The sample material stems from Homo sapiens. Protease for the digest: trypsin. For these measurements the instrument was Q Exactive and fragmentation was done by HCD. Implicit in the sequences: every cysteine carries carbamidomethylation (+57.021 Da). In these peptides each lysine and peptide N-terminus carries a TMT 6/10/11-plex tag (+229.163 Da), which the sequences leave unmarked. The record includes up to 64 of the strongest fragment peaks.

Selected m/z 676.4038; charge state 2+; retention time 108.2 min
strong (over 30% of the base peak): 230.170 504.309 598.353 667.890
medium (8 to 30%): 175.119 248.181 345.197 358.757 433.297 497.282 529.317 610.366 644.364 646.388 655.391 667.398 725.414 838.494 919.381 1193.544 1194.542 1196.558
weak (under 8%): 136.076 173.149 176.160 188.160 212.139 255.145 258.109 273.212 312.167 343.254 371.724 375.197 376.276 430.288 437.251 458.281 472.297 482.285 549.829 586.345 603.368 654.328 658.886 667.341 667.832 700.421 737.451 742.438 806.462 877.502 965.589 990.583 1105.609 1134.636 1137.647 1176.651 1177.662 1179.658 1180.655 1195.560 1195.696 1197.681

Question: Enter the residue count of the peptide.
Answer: Residues: 11.

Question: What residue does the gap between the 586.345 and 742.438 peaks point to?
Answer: The step is 156.093; arginine (R) has residue mass 156.101 and matches it.

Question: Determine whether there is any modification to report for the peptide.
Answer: No modifications to list.

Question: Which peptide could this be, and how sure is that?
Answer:
- DLAGRLPAGPR, 0.99

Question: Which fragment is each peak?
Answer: y1 = 175.119; cleaved tag = 230.170; y2-NH3 = 255.145; y3-NH3 = 312.167; b1 = 345.197; b5++ = 371.724; a2 = 430.288; b2 = 458.281; y5 = 497.282; y10++ = 504.309; b3 = 529.317; b4 = 586.345; y6 = 610.366; prec-H2O++ = 667.398; prec-NH3++ = 667.890; b5-NH3 = 725.414; b5 = 742.438; y8-NH3 = 806.462; b6-NH3 = 838.494; y9-NH3 = 877.502; y10-NH3 = 990.583

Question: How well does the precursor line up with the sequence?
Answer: Calculated m/z 676.4040 implies an error of -0.3 ppm.